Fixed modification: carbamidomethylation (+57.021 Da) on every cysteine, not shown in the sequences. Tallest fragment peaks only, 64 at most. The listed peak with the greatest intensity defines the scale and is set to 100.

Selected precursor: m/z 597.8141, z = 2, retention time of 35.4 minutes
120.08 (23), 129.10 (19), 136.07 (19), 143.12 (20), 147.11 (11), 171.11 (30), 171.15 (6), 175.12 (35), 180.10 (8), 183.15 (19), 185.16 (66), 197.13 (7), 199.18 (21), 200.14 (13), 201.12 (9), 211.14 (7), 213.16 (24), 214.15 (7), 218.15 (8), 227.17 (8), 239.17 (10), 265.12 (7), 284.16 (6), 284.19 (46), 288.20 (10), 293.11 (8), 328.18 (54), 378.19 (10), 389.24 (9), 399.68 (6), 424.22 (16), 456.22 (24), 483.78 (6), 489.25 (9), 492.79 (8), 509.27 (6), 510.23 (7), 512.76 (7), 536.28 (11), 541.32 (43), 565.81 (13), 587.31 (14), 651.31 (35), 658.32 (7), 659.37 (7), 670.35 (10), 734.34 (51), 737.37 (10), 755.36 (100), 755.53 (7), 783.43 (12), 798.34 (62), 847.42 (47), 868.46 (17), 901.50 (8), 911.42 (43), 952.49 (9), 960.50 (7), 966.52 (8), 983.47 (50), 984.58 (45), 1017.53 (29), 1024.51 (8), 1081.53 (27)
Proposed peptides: {"IGLLM(+15.99)DM(+15.99)TLR": "99%"}
Chemical formula: C50H91N13O16S2
Share of listed intensity explained: 41%
Precursor neutral mass: 1193.614 Da
Order not shown by the fragments: M7-T8
Peak identities: 143.12: a2; 171.11: b2; 175.12: y1; 284.19: b3; 288.20: y2; 399.68: y6^2; 424.22: y7-CH4SO^2; 456.22: y7^2; 512.76: y8^2; 536.28: y4; 565.81: precursor-CH4SO^2; 587.31: y5-CH4SO; 651.31: y5; 734.34: y6-CH4SO; 798.34: y6; 847.42: y7-CH4SO; 911.42: y7; 1017.53: y9-CH4SO; 1024.51: y8; 1081.53: y9

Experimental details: Peptides were produced with trypsin as the protease. Acquired on Orbitrap Exploris 480 with HCD.